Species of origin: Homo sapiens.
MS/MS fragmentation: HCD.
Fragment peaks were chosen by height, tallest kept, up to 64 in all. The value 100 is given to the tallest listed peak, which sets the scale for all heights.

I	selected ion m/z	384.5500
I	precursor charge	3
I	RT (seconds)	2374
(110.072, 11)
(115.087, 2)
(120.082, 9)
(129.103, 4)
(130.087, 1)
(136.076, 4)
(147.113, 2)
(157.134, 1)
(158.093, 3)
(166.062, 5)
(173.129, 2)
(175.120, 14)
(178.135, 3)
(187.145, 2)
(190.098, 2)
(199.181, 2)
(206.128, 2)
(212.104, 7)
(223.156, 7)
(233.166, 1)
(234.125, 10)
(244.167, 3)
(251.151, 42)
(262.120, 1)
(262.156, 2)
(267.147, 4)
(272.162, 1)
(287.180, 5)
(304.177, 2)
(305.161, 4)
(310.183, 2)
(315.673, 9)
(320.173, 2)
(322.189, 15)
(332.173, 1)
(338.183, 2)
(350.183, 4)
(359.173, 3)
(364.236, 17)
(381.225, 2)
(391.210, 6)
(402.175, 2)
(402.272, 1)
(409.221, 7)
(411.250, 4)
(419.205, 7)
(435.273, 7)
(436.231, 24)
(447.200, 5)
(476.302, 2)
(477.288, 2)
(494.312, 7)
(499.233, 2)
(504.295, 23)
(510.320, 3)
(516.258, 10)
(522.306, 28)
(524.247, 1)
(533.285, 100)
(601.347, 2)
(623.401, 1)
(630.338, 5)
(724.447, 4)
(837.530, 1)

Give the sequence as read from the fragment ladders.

Charge 3+ and m/z 384.5500 put the neutral mass of the precursor at 1150.628 Da.

y series, read from the C-terminus, starting from water plus a proton (19.018):
y1 175.120: +156.102 = R
y2 322.189: +147.069 = F
y3 436.231: +114.042 = N
y4 533.285: +97.054 = P
y5 630.338: +97.053 = P
End of the y ladder to MH+: 521.30 = an unresolved gap

Take a proton (1.007) as the start and read the b series from the N-terminus:
b2 251.151: +250.144 = a gap that may be H + L/I (this step gives no order)
b3 364.236: +113.085 = L/I
b4 435.273: +71.037 = A
b5 522.306: +87.033 = S

From these steps alone: [250.144]LASPPNFR. Leu and Ile weigh the same, so both are written L.

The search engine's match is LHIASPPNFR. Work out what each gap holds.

LH accounts for the 250.144 gap (calc. 250.143).
Its calculated mass is 1150.625 Da, and the precursor gives 1150.628.

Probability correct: 99%
Fragment assignments: 175.120 is y1, 322.189 is y2, 436.231 is y3, 533.285 is y4, 267.147 is y4(2+), 630.338 is y5, 315.673 is y5(2+), 251.151 is b2, 364.236 is b3, 435.273 is b4, 522.306 is b5, 310.183 is b6(2+), 158.093 is y1-NH3, 304.177 is y2-H2O, 305.161 is y2-NH3, 419.205 is y3-NH3, 516.258 is y4-NH3, 350.183 is y6-H2O(2+), 504.295 is b5-H2O, 601.347 is b6-H2O, 223.156 is a2, 494.312 is a5, 212.104 is internal-PN, 234.125 is internal-NF-CO, 262.120 is internal-NF, 272.162 is internal-IAS, 359.173 is internal-PNF, 409.221 is internal-HIAS, 110.072 is imm H, 120.082 is imm F